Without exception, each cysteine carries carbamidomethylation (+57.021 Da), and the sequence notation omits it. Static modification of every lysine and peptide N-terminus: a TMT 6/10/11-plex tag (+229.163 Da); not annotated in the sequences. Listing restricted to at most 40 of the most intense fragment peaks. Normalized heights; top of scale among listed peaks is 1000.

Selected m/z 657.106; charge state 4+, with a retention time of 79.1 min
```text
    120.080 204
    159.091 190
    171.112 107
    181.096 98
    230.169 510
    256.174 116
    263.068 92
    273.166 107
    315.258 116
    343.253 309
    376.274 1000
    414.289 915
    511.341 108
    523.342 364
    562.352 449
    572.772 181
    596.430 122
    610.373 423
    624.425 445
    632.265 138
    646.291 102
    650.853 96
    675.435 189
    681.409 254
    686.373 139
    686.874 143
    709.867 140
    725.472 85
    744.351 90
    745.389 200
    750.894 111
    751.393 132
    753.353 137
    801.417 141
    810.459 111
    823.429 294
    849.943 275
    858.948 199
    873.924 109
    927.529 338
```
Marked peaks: -
Suggested sequence: not identified

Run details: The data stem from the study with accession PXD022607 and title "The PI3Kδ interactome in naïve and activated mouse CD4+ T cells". The biological source of the sample is Mus musculus. The peptides come from proteins digested with trypsin. Spectra were acquired by HCD fragmentation; the instrument was Q Exactive Plus.